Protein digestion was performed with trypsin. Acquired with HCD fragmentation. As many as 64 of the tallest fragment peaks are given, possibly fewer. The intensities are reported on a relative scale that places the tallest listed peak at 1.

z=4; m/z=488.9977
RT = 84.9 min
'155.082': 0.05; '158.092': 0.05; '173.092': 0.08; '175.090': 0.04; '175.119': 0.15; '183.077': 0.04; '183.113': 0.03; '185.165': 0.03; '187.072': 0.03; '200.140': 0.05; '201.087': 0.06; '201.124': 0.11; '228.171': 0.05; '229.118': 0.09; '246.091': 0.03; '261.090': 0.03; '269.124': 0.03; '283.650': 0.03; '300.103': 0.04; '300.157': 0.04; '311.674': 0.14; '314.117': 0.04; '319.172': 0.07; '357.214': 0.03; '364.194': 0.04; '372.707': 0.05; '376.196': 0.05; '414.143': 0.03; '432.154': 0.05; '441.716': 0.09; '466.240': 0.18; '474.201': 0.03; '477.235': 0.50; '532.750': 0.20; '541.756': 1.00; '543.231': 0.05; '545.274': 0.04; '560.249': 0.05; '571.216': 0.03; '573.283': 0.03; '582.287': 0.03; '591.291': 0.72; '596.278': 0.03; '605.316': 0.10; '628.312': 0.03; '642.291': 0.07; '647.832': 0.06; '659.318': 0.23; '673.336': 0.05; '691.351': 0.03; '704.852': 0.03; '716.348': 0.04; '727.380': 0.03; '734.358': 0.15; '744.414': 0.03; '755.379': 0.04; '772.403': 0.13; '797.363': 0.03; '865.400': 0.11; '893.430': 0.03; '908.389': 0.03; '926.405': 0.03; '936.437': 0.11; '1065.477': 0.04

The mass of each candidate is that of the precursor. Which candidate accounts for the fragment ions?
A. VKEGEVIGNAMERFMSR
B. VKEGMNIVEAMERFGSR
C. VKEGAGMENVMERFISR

Answer: B, VKEGMNIVEAMERFGSR. Matched b and y ions per candidate: 3 for A, 16 for B and 5 for C.

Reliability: secure, 99%
Fragment assignments: y1 at 175.12; y3 at 319.17; y4 at 466.24; y5++ at 311.67; y6++ at 376.20; y7++ at 441.72; y8++ at 477.24; y9++ at 541.76; y10++ at 591.29; y11++ at 647.83; y12++ at 704.85; b2 at 228.17; b3 at 357.21; b5 at 545.27; b6 at 659.32; b7 at 772.40; y1-NH3 at 158.09; y5-NH3 at 605.32; y6-NH3 at 734.36; y7-NH3 at 865.40; y8-NH3 at 936.44; y9-NH3 at 1065.48; y9-H2O++ at 532.75; y10-H2O++ at 582.29; b6-NH3 at 642.29; b7-NH3 at 755.38; EA-CO internal at 173.09; EA-H2O internal at 183.08; EG internal at 187.07; EA internal at 201.09; VE-CO internal at 201.12; VE internal at 229.12; MN internal at 246.09; ME internal at 261.09; VEA internal at 300.16; EGMN internal at 432.15